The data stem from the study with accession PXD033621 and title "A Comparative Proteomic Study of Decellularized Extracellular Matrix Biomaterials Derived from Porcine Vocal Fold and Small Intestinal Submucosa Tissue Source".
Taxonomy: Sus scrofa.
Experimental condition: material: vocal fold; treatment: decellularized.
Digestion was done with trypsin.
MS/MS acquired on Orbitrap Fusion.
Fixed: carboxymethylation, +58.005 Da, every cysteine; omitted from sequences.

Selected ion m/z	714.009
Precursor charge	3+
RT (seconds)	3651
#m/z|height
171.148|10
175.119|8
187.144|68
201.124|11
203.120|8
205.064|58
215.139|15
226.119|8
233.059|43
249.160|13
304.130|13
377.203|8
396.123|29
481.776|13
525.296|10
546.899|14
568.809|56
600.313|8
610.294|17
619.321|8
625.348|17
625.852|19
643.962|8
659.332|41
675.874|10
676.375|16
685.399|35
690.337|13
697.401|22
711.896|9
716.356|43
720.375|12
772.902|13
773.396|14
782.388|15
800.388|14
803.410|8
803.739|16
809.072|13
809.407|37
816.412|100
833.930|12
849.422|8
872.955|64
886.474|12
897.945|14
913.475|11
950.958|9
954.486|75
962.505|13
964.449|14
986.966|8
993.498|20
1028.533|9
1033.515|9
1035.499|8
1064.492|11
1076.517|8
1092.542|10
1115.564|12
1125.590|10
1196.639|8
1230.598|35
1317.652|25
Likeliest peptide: ACYLSINPQKDETLETEK
Match confidence: very high
Other candidates: nothing close
Calculated mass: 2139.0042 Da
Explained intensity: 50%
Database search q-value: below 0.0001
Peaks accounted for: internal TL-CO = 187.144, internal LS = 201.124, a2 = 205.064, internal TL = 215.139, internal PQ = 226.119, b2 = 233.059, y3 = 377.203, b3 = 396.123, y11²⁺ = 659.332, y12²⁺ = 716.356, y6 = 720.375, y13²⁺ = 772.902, y14²⁺ = 816.412, y7 = 849.422, y15²⁺ = 872.955, y16²⁺ = 954.486, y8 = 964.449, y9 = 1092.542, y11 = 1317.652